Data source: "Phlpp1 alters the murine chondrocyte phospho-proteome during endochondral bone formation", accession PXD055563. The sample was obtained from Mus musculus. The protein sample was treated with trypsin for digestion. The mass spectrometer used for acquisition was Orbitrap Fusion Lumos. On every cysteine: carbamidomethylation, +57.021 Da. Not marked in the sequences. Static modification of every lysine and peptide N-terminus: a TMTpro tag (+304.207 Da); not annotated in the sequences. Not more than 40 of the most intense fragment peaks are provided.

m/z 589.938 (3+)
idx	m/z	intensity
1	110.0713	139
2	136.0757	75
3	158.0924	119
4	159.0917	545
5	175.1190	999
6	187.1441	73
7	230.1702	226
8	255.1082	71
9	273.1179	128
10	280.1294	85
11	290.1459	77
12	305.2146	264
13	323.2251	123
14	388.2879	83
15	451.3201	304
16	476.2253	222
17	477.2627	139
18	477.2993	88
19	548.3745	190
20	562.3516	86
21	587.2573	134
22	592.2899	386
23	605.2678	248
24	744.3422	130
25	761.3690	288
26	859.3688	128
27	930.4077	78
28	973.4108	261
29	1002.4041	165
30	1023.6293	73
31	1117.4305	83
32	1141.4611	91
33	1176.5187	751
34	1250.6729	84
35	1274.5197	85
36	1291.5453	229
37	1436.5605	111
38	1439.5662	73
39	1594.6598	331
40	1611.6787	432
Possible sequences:
1) GDDWNDREWDR (0.99)
Chemical formula: C69[13C]7H107N21[15N]2O26 | Organism: Mus musculus | Measured neutral mass: 1766.792 Da | Order not fixed by the main ion series: G1-D2, W4-D6
Annotation: y1-NH3 (158.0924), imm(W) (159.0917), y1 (175.1190), y2-NH3 (273.1179), y2 (290.1459), cleaved tag (305.2146), y3 (476.2253), b2 (477.2627), y4-H2O (587.2573), b3 (592.2899), y4 (605.2678), y5-NH3 (744.3422), y5 (761.3690), y6-NH3 (859.3688), y7-NH3 (973.4108), y8 (1176.5187), y9-NH3 (1274.5197), y9 (1291.5453)